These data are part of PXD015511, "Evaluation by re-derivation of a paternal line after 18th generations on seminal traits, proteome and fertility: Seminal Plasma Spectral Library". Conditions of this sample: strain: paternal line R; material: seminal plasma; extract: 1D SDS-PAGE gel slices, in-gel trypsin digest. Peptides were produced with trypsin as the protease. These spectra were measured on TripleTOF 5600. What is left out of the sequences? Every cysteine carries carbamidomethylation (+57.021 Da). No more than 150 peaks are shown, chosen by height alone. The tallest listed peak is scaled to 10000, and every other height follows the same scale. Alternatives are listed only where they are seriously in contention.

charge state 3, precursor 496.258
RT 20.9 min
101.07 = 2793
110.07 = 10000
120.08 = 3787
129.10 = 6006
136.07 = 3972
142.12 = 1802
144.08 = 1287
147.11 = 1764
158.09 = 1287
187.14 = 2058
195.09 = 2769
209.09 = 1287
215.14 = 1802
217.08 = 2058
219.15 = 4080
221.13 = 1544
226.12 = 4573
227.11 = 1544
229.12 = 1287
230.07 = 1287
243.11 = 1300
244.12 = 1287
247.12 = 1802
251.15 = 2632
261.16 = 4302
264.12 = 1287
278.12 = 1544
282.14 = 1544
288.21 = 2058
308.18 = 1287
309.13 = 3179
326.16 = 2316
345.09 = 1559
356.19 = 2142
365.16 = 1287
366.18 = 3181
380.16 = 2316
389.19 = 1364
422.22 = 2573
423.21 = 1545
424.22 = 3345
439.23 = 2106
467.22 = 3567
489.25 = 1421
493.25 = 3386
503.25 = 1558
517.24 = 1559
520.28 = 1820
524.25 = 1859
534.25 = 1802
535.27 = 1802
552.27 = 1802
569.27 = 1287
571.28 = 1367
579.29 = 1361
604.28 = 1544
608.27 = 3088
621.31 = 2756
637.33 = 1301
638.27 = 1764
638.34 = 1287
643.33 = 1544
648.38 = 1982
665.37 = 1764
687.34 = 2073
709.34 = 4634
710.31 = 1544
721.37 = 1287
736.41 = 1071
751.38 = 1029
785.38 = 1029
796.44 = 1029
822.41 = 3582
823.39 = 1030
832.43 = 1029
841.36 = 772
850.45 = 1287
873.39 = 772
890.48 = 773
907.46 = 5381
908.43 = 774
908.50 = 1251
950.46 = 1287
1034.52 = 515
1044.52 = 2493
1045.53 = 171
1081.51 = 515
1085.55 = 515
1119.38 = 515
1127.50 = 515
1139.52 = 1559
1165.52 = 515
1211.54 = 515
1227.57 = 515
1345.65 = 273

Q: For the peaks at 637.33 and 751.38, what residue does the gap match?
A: That is a gap of 114.05, so it matches asparagine (N) (residue mass 114.04).

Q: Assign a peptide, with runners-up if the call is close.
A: LTDIHGNALQYNK
ID confidence: 99%

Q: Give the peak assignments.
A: 147.11 = y1 | 261.16 = y2 | 424.22 = y3 | 552.27 = y4 | 665.37 = y5 | 736.41 = y6 | 850.45 = y7 | 907.46 = y8 | 1044.52 = y9 | 687.34 = y12 2+ | 215.14 = b2 | 637.33 = b6 | 751.38 = b7 | 822.41 = b8 | 129.10 = y1-H2O | 187.14 = a2 | 243.11 = int(GNA) | 356.19 = int(GNAL) | 366.18 = int(DIH) | 101.07 = imm. Q | 110.07 = imm. H | 136.07 = imm. Y